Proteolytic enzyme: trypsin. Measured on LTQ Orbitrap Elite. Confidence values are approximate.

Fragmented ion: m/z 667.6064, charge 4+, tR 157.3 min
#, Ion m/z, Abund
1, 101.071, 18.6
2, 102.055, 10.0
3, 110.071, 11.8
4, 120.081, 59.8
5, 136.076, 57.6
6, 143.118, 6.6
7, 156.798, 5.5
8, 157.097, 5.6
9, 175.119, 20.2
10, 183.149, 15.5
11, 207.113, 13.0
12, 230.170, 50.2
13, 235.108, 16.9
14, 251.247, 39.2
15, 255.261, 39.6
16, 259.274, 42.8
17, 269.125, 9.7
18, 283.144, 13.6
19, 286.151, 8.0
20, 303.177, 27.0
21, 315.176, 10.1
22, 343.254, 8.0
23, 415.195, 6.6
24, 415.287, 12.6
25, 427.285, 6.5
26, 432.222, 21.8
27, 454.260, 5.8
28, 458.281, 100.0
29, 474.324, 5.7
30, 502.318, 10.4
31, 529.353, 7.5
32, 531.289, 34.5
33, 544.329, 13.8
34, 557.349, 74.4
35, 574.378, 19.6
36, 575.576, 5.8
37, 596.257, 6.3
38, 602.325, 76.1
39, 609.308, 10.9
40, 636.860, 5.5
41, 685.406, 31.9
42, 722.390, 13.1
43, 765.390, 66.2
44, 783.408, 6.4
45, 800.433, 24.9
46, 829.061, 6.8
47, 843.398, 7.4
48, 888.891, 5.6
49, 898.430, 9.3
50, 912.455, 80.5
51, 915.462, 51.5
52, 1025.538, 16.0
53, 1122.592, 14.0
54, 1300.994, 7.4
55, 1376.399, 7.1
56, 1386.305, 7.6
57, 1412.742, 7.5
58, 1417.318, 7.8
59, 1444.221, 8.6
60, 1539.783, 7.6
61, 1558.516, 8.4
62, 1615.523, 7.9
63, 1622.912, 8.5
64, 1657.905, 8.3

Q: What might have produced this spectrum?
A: (tmt)-LDVQDDEGK(tmt)SPLFYAVEQR [99%]

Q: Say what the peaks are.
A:
175.119 y1
303.177 y2
432.222 y3
531.289 y4
602.325 y5
765.390 y6
912.455 y7
1025.538 y8
1122.592 y9
343.254 b1
458.281 b2
557.349 b3
685.406 b4
800.433 b5
915.462 b6
286.151 y2-NH3
415.195 y3-NH3
783.408 b5-NH3
898.430 b6-NH3
529.353 a3
207.113 YA-CO internal
235.108 YA internal
415.287 GK(tmt) internal
502.318 GK(tmt)S internal
544.329 EGK(tmt) internal
101.071 imm Q
102.055 imm E
120.081 imm F
136.076 imm Y
230.170 cleaved tag

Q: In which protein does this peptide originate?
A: Uncharacterized protein (MGAL_10B005399, A0A8B6FD06), residues 391 to 409.

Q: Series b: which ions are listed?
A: b1, b2, b3, b4, b5 and b6.

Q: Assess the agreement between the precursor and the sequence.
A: A theoretical m/z of 667.6062 puts the error at +0.3 ppm.

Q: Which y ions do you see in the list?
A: y1, y2, y3, y4, y5, y6, y7, y8 and y9.